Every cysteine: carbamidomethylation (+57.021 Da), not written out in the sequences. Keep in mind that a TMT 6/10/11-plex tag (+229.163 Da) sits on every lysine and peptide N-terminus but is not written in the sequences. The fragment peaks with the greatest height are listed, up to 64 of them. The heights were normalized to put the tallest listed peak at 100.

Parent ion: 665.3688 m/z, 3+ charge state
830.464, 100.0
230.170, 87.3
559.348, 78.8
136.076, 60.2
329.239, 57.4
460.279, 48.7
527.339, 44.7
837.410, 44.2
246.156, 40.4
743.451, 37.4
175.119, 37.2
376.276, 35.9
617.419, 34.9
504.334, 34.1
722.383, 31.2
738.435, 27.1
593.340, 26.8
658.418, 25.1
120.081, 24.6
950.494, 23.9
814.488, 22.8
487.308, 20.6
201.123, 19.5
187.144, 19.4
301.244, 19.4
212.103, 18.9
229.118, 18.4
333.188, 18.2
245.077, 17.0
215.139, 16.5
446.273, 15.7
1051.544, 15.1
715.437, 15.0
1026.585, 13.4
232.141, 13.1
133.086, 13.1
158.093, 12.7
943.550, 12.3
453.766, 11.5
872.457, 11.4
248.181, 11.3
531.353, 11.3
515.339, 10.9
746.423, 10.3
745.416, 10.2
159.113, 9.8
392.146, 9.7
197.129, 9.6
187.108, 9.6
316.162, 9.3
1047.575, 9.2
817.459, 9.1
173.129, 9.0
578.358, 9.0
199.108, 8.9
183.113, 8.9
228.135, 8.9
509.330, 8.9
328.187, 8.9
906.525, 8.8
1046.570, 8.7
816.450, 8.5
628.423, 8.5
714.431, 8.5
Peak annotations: y(1) 175.119; y(2) 232.141; y(3) 333.188; y(4) 446.273; y(5) 593.340; y(6) 722.383; y(7) 837.410; y(8) 950.494; y(9) 1051.544; b(1) 329.239; b(2) 460.279; b(3) 559.348; b(4) 658.418; b(5) 715.437; b(6) 830.464; b(7) 943.550; y(1)-NH3 158.093; y(3)-NH3 316.162; b(8)-H2O 1026.585; a(1) 301.244; a(3) 531.353; internal LT-CO 187.144; internal LT-H2O 197.129; internal DL-CO 201.123; internal LT 215.139; internal DL 229.118; internal DE 245.077; internal DEF 392.146; immonium F 120.081; cleaved tag 230.170
First choice: VMVVGDLTLDEFLTGR (prob. 0.99)
Chemical formula: C86[13C]4H149N20[15N]O27S; Calculated monoisotopic mass: 1993.0757 Da; Mass error: +4.4 ppm; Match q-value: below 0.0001; Observed mass: 1993.085 Da

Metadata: The sample analysed here came from Synechococcus elongatus PCC 7942 = FACHB-805. Sample details: strain: PCC 7942; method: TMT labelling, nanoLC-MS/MS Q Exactive HF-X, HCD DDA; mixed conditions: uninduced, 2 h induced, 4 h induced degron system (3 replicates each). Digestion was done with trypsin.